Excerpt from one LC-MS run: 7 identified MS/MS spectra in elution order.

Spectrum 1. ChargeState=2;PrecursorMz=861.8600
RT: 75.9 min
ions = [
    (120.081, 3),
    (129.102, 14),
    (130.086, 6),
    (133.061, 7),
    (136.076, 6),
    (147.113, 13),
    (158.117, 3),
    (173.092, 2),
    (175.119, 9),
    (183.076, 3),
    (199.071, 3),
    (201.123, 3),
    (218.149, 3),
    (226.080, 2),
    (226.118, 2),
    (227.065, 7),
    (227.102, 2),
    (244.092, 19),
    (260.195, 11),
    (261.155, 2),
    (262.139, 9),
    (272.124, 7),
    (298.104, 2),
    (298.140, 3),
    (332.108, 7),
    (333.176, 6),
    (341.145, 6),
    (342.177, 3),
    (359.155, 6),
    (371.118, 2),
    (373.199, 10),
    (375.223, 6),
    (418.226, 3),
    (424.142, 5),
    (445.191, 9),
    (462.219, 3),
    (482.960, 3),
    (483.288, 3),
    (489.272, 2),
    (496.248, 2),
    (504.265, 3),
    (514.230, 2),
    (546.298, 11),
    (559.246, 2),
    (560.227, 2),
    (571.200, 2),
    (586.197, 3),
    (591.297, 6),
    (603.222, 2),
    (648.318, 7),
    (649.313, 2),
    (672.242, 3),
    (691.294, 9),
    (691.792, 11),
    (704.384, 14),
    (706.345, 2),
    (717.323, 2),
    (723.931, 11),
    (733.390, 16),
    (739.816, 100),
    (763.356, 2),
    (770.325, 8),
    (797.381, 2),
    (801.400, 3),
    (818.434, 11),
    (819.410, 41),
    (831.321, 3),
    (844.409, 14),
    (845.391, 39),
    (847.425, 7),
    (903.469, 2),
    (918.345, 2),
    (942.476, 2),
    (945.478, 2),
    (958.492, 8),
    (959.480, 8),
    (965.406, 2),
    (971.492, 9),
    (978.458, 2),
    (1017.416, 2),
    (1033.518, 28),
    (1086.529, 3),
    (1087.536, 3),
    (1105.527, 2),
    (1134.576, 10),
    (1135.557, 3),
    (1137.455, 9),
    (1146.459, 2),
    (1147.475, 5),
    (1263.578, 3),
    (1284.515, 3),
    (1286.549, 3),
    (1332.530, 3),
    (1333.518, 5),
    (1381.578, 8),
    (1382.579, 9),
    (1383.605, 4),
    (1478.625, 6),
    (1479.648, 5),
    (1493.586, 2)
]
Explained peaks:
120.08 → imm. F
129.10 → y1-H2O
130.09 → y1-NH3
147.11 → y1
226.08 → b2-H2O
227.07 → b2-NH3
244.09 → b2
262.14 → y2
333.18 → y3
341.15 → b3
445.19 → y4-NH3
462.22 → y4
514.23 → PPFGD internal
560.23 → y11-H2O^2+
648.32 → y6
691.29 → y13^2+
691.79 → y13^2+ M+1
739.82 → y14^2+
965.41 → y9
1137.46 → y11
1284.52 → y12
1381.58 → y13
1382.58 → y13 M+1
1478.63 → y14
Peptide: DQPPFGDSDDSVEADK via the M+1 peak
Confidence: 90%
Matched intensity: 37% | Measured neutral mass: 1721.705 Da (M+1 peak)

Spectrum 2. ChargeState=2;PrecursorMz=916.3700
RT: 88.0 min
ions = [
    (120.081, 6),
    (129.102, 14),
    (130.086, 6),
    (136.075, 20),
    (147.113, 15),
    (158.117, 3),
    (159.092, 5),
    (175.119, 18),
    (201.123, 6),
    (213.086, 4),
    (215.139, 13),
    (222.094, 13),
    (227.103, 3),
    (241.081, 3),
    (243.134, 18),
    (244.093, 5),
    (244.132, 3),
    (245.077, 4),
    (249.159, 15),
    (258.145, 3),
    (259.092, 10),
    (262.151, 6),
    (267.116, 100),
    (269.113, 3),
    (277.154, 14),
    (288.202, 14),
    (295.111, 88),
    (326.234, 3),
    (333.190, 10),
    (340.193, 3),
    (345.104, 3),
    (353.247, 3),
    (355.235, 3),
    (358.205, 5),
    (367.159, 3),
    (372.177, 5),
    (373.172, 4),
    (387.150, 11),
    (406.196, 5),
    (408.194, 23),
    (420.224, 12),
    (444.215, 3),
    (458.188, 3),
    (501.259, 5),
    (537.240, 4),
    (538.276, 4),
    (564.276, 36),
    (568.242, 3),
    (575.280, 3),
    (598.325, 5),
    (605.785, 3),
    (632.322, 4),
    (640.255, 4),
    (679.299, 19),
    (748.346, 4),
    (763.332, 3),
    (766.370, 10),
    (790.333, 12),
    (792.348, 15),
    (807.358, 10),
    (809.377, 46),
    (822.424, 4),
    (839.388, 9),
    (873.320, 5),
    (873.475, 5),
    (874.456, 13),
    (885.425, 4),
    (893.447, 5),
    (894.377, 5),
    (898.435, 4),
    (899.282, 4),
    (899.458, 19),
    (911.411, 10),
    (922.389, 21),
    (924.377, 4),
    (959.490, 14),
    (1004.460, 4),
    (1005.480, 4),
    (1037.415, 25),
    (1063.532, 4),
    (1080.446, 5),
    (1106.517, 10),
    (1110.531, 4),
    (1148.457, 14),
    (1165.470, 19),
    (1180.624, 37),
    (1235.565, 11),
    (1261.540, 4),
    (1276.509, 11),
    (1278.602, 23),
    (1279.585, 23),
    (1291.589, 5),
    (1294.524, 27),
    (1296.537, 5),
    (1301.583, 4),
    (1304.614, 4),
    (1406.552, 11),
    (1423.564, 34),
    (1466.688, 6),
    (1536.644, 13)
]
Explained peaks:
129.10 → y1-H2O
130.09 → y1-NH3
136.08 → imm. Y
147.11 → y1
159.09 → imm. W
215.14 → IE-CO internal
241.08 → EE-H2O internal
243.13 → IE internal
244.09 → QD internal
249.16 → YI-CO internal
259.09 → EE internal
267.12 → a2
277.15 → YI internal
295.11 → b2
333.19 → y2
372.18 → IEE internal
387.15 → EEQ internal
406.20 → YIE internal
408.19 → b3
420.22 → y3
537.24 → b4
564.28 → y5
679.30 → y6
790.33 → y7-NH3
807.36 → y7
922.39 → y8
1037.42 → y9
1148.46 → y10-NH3
1165.47 → y10
1276.51 → y11-H2O
1294.52 → y11
1406.55 → y12-NH3
1423.56 → y12
1536.64 → y13
Peptide: MYIEEQDDQDGSSWK via the M+1 peak
Confidence: 90%
Matched intensity: 57% | Measured neutral mass: 1830.725 Da (M+1 peak)

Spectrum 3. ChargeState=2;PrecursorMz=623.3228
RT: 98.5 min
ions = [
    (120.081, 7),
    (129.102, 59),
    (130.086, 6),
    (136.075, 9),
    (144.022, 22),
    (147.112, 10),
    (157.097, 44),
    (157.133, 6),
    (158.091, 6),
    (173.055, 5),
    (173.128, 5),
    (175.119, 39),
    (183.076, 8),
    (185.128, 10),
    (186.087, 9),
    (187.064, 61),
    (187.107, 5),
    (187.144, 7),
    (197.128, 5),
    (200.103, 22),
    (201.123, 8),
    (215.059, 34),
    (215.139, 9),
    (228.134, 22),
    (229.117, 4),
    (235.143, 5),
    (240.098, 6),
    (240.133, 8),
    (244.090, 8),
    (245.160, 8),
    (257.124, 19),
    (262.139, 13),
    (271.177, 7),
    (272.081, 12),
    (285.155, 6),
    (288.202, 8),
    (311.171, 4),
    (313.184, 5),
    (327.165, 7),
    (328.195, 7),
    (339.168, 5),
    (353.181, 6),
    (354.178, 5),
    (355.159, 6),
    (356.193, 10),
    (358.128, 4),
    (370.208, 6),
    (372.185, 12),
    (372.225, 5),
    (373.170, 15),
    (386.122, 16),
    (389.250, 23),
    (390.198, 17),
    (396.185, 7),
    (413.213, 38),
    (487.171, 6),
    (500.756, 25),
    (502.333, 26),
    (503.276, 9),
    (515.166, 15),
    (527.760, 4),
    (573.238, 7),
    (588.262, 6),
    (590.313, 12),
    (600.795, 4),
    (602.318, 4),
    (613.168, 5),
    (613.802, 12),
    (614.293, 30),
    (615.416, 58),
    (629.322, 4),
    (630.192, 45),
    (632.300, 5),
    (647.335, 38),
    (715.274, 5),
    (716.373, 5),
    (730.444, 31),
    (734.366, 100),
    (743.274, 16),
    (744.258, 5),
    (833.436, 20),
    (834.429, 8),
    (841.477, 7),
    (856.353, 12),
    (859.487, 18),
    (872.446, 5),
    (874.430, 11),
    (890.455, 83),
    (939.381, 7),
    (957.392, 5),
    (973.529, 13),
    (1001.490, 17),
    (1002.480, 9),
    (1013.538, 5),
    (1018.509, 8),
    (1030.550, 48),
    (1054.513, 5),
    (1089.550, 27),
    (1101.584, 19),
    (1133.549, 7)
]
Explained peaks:
129.10 → a1
130.09 → y1-NH3
147.11 → y1
157.10 → b1
158.09 → QG-CO internal
173.13 → SI-CO internal
186.09 → QG internal
187.11 → VS internal
200.10 → AQ internal
201.12 → SI internal
228.13 → b2
244.09 → QD internal
257.12 → AQG internal
262.14 → y2
285.16 → QGV internal
328.20 → a3
339.17 → b3-NH3
356.19 → b3
372.19 → y3-H2O
373.17 → y3-NH3
390.20 → y3
396.19 → b4-NH3
413.21 → b4
500.76 → y10-H2O^2+
503.28 → y4
590.31 → y5
629.32 → y6-H2O
647.34 → y6
734.37 → y7
833.44 → y8
872.45 → y9-H2O
890.46 → y9
1001.49 → y10-NH3
1018.51 → y10
1089.55 → y11
Peptide: [+43.0058]-IAQGVSGSIQDK
Confidence: 99%
Matched intensity: 46% | Measured neutral mass: 1244.631 Da

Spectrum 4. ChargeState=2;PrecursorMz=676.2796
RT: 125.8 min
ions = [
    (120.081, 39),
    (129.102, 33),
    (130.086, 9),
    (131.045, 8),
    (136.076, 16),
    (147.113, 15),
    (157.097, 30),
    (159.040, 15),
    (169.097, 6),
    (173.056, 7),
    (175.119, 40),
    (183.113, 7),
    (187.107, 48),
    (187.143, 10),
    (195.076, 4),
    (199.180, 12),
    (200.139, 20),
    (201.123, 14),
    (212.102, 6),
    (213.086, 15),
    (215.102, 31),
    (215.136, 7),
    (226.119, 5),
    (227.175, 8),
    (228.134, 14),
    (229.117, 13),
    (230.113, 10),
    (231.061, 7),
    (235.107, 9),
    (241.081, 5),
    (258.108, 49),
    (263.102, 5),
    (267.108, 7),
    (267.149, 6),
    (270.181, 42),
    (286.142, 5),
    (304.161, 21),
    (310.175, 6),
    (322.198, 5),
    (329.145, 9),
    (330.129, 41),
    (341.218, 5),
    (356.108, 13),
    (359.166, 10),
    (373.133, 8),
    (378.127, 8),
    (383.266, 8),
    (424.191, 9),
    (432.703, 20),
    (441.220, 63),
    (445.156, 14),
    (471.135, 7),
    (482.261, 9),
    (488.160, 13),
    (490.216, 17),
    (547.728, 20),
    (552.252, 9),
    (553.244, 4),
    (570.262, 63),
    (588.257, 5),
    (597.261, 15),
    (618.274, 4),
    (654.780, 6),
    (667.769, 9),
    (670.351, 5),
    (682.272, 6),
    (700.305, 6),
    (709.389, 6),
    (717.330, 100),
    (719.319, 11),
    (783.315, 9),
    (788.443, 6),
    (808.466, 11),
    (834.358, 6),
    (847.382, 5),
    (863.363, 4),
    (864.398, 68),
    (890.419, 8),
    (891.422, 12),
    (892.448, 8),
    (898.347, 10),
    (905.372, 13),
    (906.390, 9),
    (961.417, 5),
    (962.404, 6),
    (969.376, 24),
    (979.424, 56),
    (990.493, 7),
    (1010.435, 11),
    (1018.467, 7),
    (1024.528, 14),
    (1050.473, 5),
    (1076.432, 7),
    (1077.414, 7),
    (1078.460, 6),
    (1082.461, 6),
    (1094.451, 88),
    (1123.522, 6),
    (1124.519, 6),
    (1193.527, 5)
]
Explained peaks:
120.08 → imm. F
131.05 → a1
159.04 → b1
175.12 → y1
187.11 → VD-CO internal
215.10 → VD internal
230.11 → a2
231.06 → DD internal
235.11 → DF-CO internal
258.11 → b2
263.10 → DF internal
267.11 → EH internal
304.16 → y2
330.13 → VDD internal
359.17 → y5^2+
373.13 → b3
378.13 → DDF internal
424.19 → y3-NH3
432.70 → y6^2+
441.22 → y3
488.16 → b4
490.22 → y7^2+
547.73 → y8^2+
552.25 → y4-H2O
570.26 → y4
588.26 → y9-H2O^2+
597.26 → y9^2+
667.77 → p-NH3^2+
700.31 → y5-NH3
717.33 → y5
864.40 → y6
961.42 → y7-H2O
962.40 → y7-NH3
979.42 → y7
1076.43 → y8-H2O
1094.45 → y8
1193.53 → y9
Peptide: [+43.0058]-DVDDFFEHER
Confidence: 99%
Matched intensity: 60% | Measured neutral mass: 1350.545 Da

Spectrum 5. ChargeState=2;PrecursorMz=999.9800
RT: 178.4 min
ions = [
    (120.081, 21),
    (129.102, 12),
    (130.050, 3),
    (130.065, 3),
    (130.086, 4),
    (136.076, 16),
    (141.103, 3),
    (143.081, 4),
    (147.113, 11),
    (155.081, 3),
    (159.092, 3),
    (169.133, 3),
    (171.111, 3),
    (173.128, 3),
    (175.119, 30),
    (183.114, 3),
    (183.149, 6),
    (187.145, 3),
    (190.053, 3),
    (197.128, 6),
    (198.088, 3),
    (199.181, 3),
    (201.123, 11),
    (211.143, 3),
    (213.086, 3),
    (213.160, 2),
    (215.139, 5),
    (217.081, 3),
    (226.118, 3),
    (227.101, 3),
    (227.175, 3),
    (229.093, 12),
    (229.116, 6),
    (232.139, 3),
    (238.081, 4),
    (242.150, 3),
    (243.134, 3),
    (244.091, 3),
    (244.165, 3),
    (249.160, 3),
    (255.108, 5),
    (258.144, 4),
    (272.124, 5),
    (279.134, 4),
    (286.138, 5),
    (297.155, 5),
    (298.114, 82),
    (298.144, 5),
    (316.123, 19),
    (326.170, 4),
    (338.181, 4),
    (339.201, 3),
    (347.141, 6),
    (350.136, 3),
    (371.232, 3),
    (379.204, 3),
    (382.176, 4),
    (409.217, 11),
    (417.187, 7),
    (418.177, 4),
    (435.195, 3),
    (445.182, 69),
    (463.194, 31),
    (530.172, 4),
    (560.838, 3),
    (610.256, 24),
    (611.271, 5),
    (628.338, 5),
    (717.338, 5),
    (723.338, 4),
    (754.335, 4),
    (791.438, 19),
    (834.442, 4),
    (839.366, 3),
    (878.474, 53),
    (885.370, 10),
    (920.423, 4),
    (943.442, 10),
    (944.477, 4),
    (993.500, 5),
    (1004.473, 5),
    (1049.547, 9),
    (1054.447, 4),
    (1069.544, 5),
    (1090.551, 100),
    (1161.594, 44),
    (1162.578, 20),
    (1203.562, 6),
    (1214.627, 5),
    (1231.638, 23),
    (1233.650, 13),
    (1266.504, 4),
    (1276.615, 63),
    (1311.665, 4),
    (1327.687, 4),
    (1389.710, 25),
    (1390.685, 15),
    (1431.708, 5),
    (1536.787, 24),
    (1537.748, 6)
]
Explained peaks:
120.08 → imm. F
136.08 → imm. Y
175.12 → y1
187.15 → TL-CO internal
197.13 → TL-H2O internal
201.12 → ID-CO internal
213.09 → PD internal
215.14 → TL internal
229.09 → b2
229.12 → ID internal
298.11 → b3-H2O
316.12 → b3
338.18 → y2
382.18 → SFF internal
409.22 → y3
435.20 → a4
445.18 → b4-H2O
463.19 → b4
610.26 → b5
723.34 → b6
791.44 → y7
878.47 → y8
993.50 → y9
1090.55 → y10
1161.59 → y11
1276.62 → y12
1389.71 → y13
1536.79 → y14
Peptide: [+43.0058]-GQSFFIDAPDSPATLAYR
Confidence: 99%
Matched intensity: 66% | Measured neutral mass: 1997.945 Da

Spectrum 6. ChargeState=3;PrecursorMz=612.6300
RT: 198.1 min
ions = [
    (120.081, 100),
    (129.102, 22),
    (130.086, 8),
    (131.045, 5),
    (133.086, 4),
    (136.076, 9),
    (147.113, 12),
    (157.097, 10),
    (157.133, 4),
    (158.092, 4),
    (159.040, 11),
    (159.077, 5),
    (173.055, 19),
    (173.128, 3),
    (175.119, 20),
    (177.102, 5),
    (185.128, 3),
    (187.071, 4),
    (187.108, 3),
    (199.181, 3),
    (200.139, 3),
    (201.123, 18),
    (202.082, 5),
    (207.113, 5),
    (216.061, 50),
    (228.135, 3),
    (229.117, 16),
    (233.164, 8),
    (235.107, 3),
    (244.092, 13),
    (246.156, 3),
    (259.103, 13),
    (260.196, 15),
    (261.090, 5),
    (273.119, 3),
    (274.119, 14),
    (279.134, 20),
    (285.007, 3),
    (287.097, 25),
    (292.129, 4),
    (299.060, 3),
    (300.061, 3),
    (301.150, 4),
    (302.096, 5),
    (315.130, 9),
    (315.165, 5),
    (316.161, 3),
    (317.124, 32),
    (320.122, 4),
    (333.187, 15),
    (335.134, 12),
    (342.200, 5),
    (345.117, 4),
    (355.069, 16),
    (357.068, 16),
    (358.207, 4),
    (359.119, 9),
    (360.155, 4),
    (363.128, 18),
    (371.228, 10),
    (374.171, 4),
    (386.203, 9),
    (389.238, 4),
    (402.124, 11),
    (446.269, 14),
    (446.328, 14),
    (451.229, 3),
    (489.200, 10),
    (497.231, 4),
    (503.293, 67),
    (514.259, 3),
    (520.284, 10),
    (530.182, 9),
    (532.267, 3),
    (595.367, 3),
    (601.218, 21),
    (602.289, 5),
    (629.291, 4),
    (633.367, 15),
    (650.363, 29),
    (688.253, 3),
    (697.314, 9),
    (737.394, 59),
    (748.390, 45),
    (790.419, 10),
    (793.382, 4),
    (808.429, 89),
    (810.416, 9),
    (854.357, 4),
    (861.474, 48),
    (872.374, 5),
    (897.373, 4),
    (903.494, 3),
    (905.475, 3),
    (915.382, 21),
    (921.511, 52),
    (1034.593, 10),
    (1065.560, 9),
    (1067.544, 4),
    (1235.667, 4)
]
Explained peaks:
120.08 → imm. F
157.13 → LA-CO internal
158.09 → y1-NH3
159.08 → AS internal
173.13 → LS-CO internal
175.12 → y1
185.13 → LA internal
187.07 → DA internal
200.14 → NI-CO internal
201.12 → LS internal
202.08 → SN internal
207.11 → SF-CO internal
216.06 → b2
228.14 → NI internal
235.11 → SF internal
244.09 → DQ internal
246.16 → y2
259.10 → a3
273.12 → ASN internal
274.12 → SFG-H2O internal
287.10 → b3
292.13 → SFG internal
302.10 → DAD internal
315.13 → ADQ internal
315.17 → SNI internal
316.16 → y3-NH3
333.19 → y3
386.20 → ASNI internal
402.12 → b4
446.27 → y4
503.29 → y5
530.18 → b5
601.22 → b6
650.36 → y6
688.25 → b7
737.39 → y7
790.42 → y8-H2O
808.43 → y8
897.37 → b9-H2O
903.49 → y9-H2O
915.38 → b9
921.51 → y9
1034.59 → y10
1235.67 → y12
Peptide: [+43.0058]-GDADQASNILASFGLSAR
Confidence: 99%
Matched intensity: 58% | Measured neutral mass: 1834.868 Da

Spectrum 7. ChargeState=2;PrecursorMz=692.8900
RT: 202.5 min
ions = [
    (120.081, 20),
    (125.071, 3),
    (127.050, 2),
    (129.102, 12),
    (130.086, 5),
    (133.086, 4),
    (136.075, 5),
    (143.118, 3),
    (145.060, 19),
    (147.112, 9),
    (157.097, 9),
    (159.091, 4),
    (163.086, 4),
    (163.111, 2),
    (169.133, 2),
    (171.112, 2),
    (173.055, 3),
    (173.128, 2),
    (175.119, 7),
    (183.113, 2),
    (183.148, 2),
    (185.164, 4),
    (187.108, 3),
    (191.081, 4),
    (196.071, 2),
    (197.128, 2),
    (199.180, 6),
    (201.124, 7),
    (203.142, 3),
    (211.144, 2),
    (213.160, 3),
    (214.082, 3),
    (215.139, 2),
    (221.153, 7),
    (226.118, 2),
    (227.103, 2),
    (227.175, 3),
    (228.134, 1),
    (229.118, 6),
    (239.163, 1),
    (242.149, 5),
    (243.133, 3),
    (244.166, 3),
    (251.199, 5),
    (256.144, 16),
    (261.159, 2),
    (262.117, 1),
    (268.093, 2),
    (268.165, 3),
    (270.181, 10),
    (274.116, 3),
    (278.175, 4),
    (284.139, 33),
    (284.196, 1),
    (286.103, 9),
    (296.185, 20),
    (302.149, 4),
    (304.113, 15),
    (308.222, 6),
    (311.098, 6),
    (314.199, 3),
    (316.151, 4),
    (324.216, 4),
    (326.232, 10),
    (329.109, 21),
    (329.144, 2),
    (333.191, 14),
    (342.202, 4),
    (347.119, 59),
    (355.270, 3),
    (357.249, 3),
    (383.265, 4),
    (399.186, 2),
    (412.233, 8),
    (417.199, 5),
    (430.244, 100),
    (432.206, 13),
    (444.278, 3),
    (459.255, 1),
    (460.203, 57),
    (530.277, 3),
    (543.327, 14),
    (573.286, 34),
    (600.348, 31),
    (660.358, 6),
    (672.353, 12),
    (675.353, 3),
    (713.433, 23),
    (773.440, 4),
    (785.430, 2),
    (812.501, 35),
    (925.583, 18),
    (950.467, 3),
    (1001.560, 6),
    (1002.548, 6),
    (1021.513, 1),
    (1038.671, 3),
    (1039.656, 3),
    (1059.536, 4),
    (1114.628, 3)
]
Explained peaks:
129.10 → y1-H2O
130.09 → y1-NH3
143.12 → LG-CO internal
145.06 → b1
147.11 → y1
159.09 → imm. W
171.11 → LG internal
183.15 → LP-CO internal
185.16 → IV-CO internal
199.18 → LI-CO internal
201.12 → DL-CO internal
211.14 → LP internal
213.16 → IV internal
214.08 → b2-H2O
227.18 → LI internal
229.12 → DL internal
256.14 → PW-CO internal
268.17 → GLP internal
270.18 → VLG internal
284.14 → PW internal
284.20 → LGL internal
316.15 → SDL internal
329.11 → b3-H2O
333.19 → y2
342.20 → DLI internal
347.12 → b3
383.27 → IVLG internal
412.23 → y3-H2O
430.24 → y3
432.21 → a4
460.20 → b4
543.33 → y4
573.29 → b5
600.35 → y5
672.35 → b6
713.43 → y6
812.50 → y7
925.58 → y8
1038.67 → y9
Peptide: [+43.0058]-TSDLIVLGLPWK
Confidence: 99%
Matched intensity: 70% | Measured neutral mass: 1383.765 Da

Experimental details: Sample: Homo sapiens. enzyme=trypsin. The experiment used HCD for fragmentation.